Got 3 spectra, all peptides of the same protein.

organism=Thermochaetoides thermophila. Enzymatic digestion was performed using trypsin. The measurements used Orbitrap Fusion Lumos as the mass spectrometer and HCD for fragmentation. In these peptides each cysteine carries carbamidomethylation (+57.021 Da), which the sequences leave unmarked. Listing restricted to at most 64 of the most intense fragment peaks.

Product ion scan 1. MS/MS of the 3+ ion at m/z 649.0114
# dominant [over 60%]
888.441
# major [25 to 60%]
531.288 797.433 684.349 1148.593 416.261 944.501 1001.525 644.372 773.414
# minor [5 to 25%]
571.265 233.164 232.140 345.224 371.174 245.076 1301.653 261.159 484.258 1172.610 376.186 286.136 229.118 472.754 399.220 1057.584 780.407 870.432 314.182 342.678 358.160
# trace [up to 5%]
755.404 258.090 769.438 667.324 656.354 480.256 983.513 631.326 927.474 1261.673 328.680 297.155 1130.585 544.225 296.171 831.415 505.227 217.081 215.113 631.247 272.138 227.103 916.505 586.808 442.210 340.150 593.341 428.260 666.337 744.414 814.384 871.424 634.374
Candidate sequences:
#1 KNAPCIIFIDEIDAIGR 0.99
Annotated peaks: 232.140: y(2) | 345.224: y(3) | 416.261: y(4) | 531.288: y(5) | 644.372: y(6) | 773.414: y(7) | 888.441: y(8) | 1001.525: y(9) | 1148.593: y(10) | 1261.673: y(11) | 314.182: b(3) | 571.265: b(5) | 286.136: b(5)++ | 684.349: b(6) | 342.678: b(6)++ | 797.433: b(7) | 399.220: b(7)++ | 944.501: b(8) | 472.754: b(8)++ | 1057.584: b(9) | 1172.610: b(10) | 586.808: b(10)++ | 1301.653: b(11) | 215.113: y(2)-NH3 | 755.404: y(7)-H2O | 870.432: y(8)-H2O | 983.513: y(9)-H2O | 1130.585: y(10)-H2O | 296.171: b(3)-H2O | 297.155: b(3)-NH3 | 666.337: b(6)-H2O | 667.324: b(6)-NH3 | 780.407: b(7)-NH3 | 927.474: b(8)-NH3 | 656.354: a(6) | 769.438: a(7) | 916.505: a(8) | 217.081: int DE-CO | 229.118: int ID | 233.164: int IF-CO | 245.076: int DE | 258.090: int PC | 261.159: int IF | 340.150: int IDE-H2O | 358.160: int IDE | 371.174: int PCI | 376.186: int FID | 442.210: int APCI | 484.258: int PCII | 505.227: int FIDE | 631.326: int PCIIF | 744.414: int PCIIFI

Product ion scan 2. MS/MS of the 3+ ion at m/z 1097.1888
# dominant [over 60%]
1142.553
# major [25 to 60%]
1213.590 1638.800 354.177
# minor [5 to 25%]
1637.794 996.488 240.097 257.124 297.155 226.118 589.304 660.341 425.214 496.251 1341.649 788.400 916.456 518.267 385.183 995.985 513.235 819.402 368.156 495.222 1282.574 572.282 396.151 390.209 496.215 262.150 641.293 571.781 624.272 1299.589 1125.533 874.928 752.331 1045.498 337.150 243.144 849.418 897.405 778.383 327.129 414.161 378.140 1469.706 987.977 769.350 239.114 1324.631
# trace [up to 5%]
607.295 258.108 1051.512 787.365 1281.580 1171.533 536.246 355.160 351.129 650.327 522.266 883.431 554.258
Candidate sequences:
#1 EQSSVQQQQQQPQQPAQQAPEQQAAQQSR 0.99
Annotated peaks: 262.150: y(2) | 390.209: y(3) | 518.267: y(4) | 589.304: y(5) | 660.341: y(6) | 788.400: y(7) | 916.456: y(8) | 1045.498: y(9) | 1142.553: y(10) | 571.781: y(10)++ | 1213.590: y(11) | 607.295: y(11)++ | 1341.649: y(12) | 1469.706: y(13) | 1637.794: y(15) | 819.402: y(15)++ | 883.431: y(16)++ | 995.985: y(18)++ | 258.108: b(2) | 1171.533: b(10) | 1299.589: b(11) | 572.282: y(5)-NH3 | 1125.533: y(10)-NH3 | 1324.631: y(12)-NH3 | 240.097: b(2)-H2O | 327.129: b(3)-H2O | 414.161: b(4)-H2O | 513.235: b(5)-H2O | 641.293: b(6)-H2O | 769.350: b(7)-H2O | 897.405: b(8)-H2O | 1281.580: b(11)-H2O | 1282.574: b(11)-NH3 | 226.118: int QP | 257.124: int QQ | 297.155: int QPA | 337.150: int PEQ-H2O | 354.177: int QQP | 355.160: int PEQ | 385.183: int QQQ | 425.214: int QQPA | 496.251: int PAQQA | 522.266: int PQQPA | 554.258: int PEQQA | 650.327: int PQQPAQ | 996.488: y(18)++ 13C | 1638.800: y(15) 13C

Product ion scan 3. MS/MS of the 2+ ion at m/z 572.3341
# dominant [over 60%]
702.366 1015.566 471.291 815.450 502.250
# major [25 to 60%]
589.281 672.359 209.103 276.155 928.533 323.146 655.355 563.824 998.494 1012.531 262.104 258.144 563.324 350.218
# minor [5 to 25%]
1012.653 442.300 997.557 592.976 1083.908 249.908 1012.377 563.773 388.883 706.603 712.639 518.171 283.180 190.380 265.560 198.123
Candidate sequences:
#1 KSLILSPEEK 0.99
Annotated peaks: 276.155: y(2) | 502.250: y(4) | 589.281: y(5) | 702.366: y(6) | 815.450: y(7) | 928.533: y(8) | 1015.566: y(9) | 442.300: b(4) | 997.557: b(9) | 258.144: y(2)-H2O | 198.123: b(2)-H2O | 563.324: prec-H2O++ | 563.824: prec-NH3++

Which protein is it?
Mitochondrial respiratory chain complexes assembly protein rca1-like protein (CTHT_0029080, G0S820, Chaetomium thermophilum).

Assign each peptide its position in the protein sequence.
EQSSVQQQQQQPQQPAQQAPEQQAAQQSR (202-230), KNAPCIIFIDEIDAIGR (547-563), KSLILSPEEK (709-718).

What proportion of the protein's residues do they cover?
Out of 953 residues, 56; that is 6%.